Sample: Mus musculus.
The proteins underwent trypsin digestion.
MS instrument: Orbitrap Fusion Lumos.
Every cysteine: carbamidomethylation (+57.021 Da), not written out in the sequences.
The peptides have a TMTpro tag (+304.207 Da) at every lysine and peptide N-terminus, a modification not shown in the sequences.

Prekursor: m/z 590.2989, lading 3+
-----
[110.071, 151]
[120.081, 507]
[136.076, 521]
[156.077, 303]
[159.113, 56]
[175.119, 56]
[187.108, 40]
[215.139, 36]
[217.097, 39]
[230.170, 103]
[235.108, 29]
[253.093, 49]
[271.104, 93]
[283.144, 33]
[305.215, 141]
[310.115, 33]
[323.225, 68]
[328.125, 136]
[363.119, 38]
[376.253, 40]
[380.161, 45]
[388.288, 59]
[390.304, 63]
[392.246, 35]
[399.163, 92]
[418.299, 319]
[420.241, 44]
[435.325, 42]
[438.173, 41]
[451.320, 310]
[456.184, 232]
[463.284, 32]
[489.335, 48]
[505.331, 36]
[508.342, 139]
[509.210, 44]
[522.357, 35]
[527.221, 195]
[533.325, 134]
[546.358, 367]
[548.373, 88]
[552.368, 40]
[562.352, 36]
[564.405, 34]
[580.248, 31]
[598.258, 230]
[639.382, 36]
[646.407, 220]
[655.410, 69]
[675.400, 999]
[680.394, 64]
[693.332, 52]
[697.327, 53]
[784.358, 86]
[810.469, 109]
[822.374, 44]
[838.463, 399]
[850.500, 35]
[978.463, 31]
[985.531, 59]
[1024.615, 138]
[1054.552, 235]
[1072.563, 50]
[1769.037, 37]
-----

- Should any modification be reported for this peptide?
  No reportable modification.

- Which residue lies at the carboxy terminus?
  The residue is histidine (H).

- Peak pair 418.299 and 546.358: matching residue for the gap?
  Peak-to-peak difference 128.059; matches glutamine (Q), residue mass 128.059.

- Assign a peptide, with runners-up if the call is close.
  #1 LQEYFSVAAGAGDH - near certain

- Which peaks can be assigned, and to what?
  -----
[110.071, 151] immonium H
[120.081, 507] immonium F
[136.076, 521] immonium Y
[156.077, 303] y1
[159.113, 56] int. SV-28
[175.119, 56] unassigned
[187.108, 40] int. SV
[215.139, 36] unassigned
[217.097, 39] int. FS-18
[230.170, 103] unassigned
[235.108, 29] int. FS
[253.093, 49] y2-18
[271.104, 93] y2
[283.144, 33] unassigned
[305.215, 141] tag ion
[310.115, 33] y3-18
[323.225, 68] unassigned
[328.125, 136] y3
[363.119, 38] unassigned
[376.253, 40] unassigned
[380.161, 45] unassigned
[388.288, 59] unassigned
[390.304, 63] a1
[392.246, 35] unassigned
[399.163, 92] y4
[418.299, 319] b1
[420.241, 44] unassigned
[435.325, 42] unassigned
[438.173, 41] y5-18
[451.320, 310] unassigned
[456.184, 232] y5
[463.284, 32] unassigned
[489.335, 48] unassigned
[505.331, 36] unassigned
[508.342, 139] unassigned
[509.210, 44] y6-18
[522.357, 35] unassigned
[527.221, 195] y6
[533.325, 134] unassigned
[546.358, 367] b2
[548.373, 88] unassigned
[552.368, 40] unassigned
[562.352, 36] unassigned
[564.405, 34] unassigned
[580.248, 31] y7-18
[598.258, 230] y7
[639.382, 36] unassigned
[646.407, 220] unassigned
[655.410, 69] unassigned
[675.400, 999] b3
[680.394, 64] unassigned
[693.332, 52] unassigned
[697.327, 53] y8
[784.358, 86] y9
[810.469, 109] a4
[822.374, 44] unassigned
[838.463, 399] b4
[850.500, 35] unassigned
[978.463, 31] unassigned
[985.531, 59] b5
[1024.615, 138] unassigned
[1054.552, 235] b6-18
[1072.563, 50] b6
[1769.037, 37] unassigned
-----

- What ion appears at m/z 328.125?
  The signal at m/z 328.125 is annotated y3: the last 3 residues (GDH), charge 1+.

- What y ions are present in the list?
  y1, y2, y3, y4, y5, y6, y7, y8 and y9.

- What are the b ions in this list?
  b1, b2, b3, b4, b5 and b6.